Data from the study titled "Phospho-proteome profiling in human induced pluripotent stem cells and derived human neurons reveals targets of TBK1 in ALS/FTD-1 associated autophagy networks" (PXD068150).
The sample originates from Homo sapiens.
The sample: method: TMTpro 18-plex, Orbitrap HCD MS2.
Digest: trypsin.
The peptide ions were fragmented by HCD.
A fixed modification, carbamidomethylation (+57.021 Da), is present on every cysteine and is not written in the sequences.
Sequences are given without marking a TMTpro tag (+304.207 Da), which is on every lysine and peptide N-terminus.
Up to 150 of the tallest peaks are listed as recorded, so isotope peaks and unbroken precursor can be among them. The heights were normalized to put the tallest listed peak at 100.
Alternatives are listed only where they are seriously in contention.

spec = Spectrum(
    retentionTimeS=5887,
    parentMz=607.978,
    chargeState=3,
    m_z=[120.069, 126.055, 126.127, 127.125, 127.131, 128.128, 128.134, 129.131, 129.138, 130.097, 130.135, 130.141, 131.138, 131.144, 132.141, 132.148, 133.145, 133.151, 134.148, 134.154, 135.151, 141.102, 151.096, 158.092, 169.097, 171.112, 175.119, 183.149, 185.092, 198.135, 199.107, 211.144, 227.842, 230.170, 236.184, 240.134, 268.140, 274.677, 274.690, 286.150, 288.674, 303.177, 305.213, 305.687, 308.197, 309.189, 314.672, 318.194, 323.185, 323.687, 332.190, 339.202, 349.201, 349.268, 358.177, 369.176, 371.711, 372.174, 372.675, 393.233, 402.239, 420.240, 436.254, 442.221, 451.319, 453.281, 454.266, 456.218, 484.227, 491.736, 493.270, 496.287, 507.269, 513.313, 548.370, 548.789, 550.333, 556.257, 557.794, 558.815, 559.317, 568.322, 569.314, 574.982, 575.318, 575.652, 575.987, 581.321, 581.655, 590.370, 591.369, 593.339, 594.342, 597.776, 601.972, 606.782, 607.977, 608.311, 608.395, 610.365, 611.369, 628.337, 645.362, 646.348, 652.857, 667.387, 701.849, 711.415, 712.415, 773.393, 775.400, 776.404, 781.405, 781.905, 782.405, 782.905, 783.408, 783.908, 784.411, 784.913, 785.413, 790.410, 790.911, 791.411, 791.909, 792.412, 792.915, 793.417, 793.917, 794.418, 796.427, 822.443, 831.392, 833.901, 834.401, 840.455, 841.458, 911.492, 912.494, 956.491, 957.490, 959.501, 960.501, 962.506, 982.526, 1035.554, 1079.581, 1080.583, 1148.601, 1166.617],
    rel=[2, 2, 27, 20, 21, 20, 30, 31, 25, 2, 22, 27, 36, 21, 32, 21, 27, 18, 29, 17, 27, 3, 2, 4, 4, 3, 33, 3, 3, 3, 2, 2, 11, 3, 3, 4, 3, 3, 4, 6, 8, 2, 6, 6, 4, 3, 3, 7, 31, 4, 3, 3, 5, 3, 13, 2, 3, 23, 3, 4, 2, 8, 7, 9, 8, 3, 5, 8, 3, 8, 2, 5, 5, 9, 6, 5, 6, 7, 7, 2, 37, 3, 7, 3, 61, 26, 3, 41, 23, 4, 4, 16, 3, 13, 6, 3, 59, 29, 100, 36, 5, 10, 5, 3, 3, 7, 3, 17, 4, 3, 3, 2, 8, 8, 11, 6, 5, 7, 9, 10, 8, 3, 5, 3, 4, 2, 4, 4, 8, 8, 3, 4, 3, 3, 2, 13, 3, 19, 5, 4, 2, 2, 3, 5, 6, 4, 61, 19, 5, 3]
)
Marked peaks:
mz,ion
175.119,y1 +R
303.177,y2 +Q
513.313,y4 +PL
610.365,y5 +P
305.687,y5^2+
711.415,y6 +T
840.455,y7 +E
911.492,y8 +A
982.526,y9 +A
1079.581,y10 +P
701.849,y12^2+ +RS(+79.97)
420.240,b1 +D
288.674,b2^2+ +R
372.174,b3^2+ +S(+79.97)
456.218,b5^2+ +PA
491.736,b6^2+ +A
556.257,b7^2+ +E
158.092,y1-NH3
286.150,y2-NH3
496.287,y4-NH3
593.339,y5-NH3
822.443,y7-H2O
1148.601,y11-H3PO4
652.857,y12-H3PO4^2+
559.317,b2-NH3
645.362,b3-H3PO4
323.185,b3-H3PO4^2+
371.711,b4-H3PO4^2+
507.269,b7-H3PO4^2+
557.794,b8-H3PO4^2+
597.776,b8-H2O^2+
575.318,p-H3PO4^3+
601.972,p-H2O^3+
607.977,p^3+
141.102,internal PA-CO
169.097,internal PA
171.112,internal TP-CO
183.149,internal PL-CO
199.107,internal TP
211.144,internal PL
240.134,internal PAA
308.197,internal PPL
339.202,internal PLQ
369.176,internal PAAE
436.254,internal PPLQ
305.213,intact tag
126.127,reporter
127.125,reporter
127.131,reporter
128.128,reporter
128.134,reporter
129.131,reporter
129.138,reporter
130.135,reporter
130.141,reporter
131.138,reporter
131.144,reporter
132.141,reporter
132.148,reporter
133.145,reporter
133.151,reporter
134.148,reporter
134.154,reporter
135.151,reporter
323.687,b3-H3PO4^2+ isotope
372.675,b3^2+ isotope
575.652,p-H3PO4^3+ isotope
575.987,p-H3PO4^3+ 2nd isotope
594.342,y5-NH3 isotope
608.311,p^3+ isotope
611.369,y5 isotope
712.415,y6 isotope
841.458,y7 isotope
912.494,y8 isotope
1080.583,y10 isotope
Best hit: DRS(+79.97)PAAETPPLQR (high)
Chemical formula: C68[13C]7H126N21[15N]2O27P; Calculated monoisotopic mass: 1820.9107 Da; Explained intensity: 70%; Cleavages seen: 11 of 12; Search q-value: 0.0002; Organism: Homo sapiens; Order not shown by the fragments: P10-L11